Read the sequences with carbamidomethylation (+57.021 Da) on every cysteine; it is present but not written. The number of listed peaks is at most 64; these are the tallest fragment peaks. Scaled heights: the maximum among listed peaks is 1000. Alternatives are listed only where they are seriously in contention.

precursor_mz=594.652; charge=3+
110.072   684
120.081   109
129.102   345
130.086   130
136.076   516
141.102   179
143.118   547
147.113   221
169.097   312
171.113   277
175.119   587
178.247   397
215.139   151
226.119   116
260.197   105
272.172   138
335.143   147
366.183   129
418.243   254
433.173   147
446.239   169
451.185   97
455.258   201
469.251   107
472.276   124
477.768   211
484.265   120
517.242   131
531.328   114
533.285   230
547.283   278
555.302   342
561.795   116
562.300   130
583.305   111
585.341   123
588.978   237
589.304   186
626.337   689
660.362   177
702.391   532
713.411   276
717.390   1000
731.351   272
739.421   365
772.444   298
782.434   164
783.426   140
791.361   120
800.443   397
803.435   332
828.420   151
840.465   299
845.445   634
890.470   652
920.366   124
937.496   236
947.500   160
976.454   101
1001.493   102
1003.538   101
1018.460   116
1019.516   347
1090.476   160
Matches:
#1 RPAFLQSHQGLTAAER, probability 99%
Chemical formula: C77H124N26O23
Backbone bonds with an ion: 10 of 15
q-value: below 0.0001
Marked peaks:
| m/z | ion |
|---|---|
| 175.119 | y1 |
| 446.239 | y4 |
| 547.283 | y5 |
| 660.362 | y6 |
| 717.390 | y7 |
| 845.445 | y8 |
| 472.276 | b4 |
| 585.341 | b5 |
| 713.411 | b6 |
| 800.443 | b7 |
| 937.496 | b8 |
| 469.251 | b8^2 |
| 533.285 | b9^2 |
| 561.795 | b10^2 |
| 828.420 | y8-NH3 |
| 782.434 | b7-H2O |
| 783.426 | b7-NH3 |
| 772.444 | a7 |
| 588.978 | precursor-NH3^3 |
| 110.072 | immonium H |
| 120.081 | immonium F |
| 562.300 | b10^2 isotope |

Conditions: Origin (species): Moorella thermoacetica ATCC 39073. Sample details: strain: ATCC 39073. Digestion: trypsin. Acquisition: HCD on Orbitrap Fusion Lumos.